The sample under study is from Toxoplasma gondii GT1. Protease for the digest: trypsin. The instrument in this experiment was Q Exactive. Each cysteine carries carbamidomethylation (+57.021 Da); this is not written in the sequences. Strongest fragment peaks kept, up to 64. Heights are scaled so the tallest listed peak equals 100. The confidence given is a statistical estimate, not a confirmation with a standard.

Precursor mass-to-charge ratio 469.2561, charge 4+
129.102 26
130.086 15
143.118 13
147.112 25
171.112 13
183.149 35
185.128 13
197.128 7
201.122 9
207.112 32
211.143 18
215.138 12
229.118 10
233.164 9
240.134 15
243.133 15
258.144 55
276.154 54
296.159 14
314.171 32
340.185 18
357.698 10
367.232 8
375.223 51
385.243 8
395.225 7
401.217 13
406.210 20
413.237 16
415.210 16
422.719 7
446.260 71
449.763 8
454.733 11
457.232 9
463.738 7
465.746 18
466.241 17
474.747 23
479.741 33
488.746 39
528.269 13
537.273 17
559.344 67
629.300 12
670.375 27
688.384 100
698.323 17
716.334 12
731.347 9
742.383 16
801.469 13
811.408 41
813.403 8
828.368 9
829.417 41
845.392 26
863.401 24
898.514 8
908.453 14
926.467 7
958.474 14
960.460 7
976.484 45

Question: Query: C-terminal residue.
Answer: K (lysine).

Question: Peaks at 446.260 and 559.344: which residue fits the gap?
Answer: Taking the difference yields 113.084, in agreement with leucine or isoleucine (L/I), residue mass 113.084.

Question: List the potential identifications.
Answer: KHSEFISFPIELAVEK
P(correct): 99%

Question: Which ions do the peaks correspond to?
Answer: y1 +K 147.112, y2 +E 276.154, y3 +V 375.223, y4 +A 446.260, y5 +L 559.344, y6 +E 688.384, y7 +I 801.469, y8 +P 898.514, y8(2+) 449.763, b5 629.300, b6 +I 742.383, b7 +S 829.417, b7(2+) 415.210, b8 +F 976.484, b8(2+) 488.746, b9(2+) +P 537.273, y1-H2O 129.102, y1-NH3 130.086, y2-H2O 258.144, y6-H2O 670.375, b7-H2O 811.408, b7-H2O(2+) 406.210, b8-H2O 958.474, b8-H2O(2+) 479.741, b9-H2O(2+) 528.269, int AV-CO 143.118, int AV 171.112, int PI-CO 183.149, int LA 185.128, int IS 201.122, int PI 211.143, int IE-CO 215.138, int VE 229.118, int IE 243.133, int ELA-H2O 296.159, int ELA 314.171, int PIE 340.185, int ELAV 413.237

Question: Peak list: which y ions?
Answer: y1, y2, y3, y4, y5, y6, y7 and y8.